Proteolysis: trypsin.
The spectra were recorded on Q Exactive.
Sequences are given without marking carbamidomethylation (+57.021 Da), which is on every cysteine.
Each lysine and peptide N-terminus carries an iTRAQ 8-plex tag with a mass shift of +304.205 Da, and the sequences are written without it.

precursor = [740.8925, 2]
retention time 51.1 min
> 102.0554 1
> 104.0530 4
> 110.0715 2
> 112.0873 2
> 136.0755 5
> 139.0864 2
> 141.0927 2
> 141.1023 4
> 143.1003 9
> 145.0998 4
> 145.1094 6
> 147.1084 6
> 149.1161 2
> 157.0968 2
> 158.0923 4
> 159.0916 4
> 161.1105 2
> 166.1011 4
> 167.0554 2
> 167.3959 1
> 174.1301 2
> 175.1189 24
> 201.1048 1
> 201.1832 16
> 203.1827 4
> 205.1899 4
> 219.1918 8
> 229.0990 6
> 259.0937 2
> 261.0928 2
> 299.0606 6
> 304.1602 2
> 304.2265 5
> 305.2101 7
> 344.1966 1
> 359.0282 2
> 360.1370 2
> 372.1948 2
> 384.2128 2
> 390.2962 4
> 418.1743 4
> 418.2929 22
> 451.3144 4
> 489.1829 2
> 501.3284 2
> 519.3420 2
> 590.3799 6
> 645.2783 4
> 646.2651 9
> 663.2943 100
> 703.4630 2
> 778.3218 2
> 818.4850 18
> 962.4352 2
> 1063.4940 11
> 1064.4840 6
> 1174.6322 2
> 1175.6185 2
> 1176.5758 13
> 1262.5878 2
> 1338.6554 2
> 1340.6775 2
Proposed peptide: LTALDPMMER (prob. 0.99)
Mods: only the fixed ones | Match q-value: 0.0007 | Protein: Serine/threonine-protein kinase 3 (STK3, A0A346B536) | Protein's organism: Ctenopharyngodon idella | Observed mass: 1479.770 Da
Ion assignments:
- y1+ +R, 175.12
- y2+ +E, 304.16
- y5+ +PMM, 663.29
- y6+ +D, 778.32
- y8+ +AL, 962.44
- y9+ +T, 1063.49
- b1+ +L, 418.29
- b2+ +T, 519.34
- b3+ +A, 590.38
- b4+ +L, 703.46
- b5+ +D, 818.49
- y1-NH3+, 158.09
- y3-NH3+, 418.17
- y5-H2O+, 645.28
- y5-NH3+, 646.27
- b2-H2O+, 501.33
- a1+, 390.30
- int. PM-CO, 201.10
- int. PM, 229.10
- int. PMM, 360.14
- int. PMME, 489.18
- imm(E), 102.06
- imm(M), 104.05
- imm(R-NH3), 112.09
- cleaved tag, 305.21